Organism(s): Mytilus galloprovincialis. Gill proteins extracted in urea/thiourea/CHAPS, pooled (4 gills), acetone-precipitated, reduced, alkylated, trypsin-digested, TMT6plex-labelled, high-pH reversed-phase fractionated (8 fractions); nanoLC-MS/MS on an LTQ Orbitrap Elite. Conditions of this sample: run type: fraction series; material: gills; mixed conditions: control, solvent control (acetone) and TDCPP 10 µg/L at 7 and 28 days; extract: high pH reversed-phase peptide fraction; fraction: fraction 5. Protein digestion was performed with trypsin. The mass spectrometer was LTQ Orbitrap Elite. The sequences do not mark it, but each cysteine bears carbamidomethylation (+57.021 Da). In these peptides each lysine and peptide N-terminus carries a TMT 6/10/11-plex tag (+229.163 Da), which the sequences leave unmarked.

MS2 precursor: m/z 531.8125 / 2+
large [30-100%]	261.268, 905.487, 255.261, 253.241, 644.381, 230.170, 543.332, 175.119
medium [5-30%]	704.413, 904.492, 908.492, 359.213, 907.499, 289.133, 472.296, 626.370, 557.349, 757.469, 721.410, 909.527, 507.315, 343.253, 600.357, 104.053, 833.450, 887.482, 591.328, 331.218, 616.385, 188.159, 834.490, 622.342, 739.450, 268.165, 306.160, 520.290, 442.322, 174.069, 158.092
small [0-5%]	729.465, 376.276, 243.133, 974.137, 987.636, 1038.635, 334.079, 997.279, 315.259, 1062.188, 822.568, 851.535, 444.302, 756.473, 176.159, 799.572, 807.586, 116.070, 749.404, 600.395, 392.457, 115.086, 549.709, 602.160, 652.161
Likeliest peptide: ELATIMR, firm
Chemical formula: C43[13C]4H84N11[15N]O13S | Precursor error: -0.1 ppm | Explained intensity: 36% | Precursor neutral mass: 1061.610 Da
Fragment ions:
644.381  b4
230.170  whole tag
543.332  b3
175.119  y1
704.413  y6
359.213  b1
289.133  y2-NH3
472.296  b2
626.370  b4-H2O
757.469  b5
104.053  Imm-M
591.328  y5
331.218  a1
616.385  a4
739.450  b5-H2O
306.160  y2
520.290  y4
158.092  y1-NH3
444.302  a2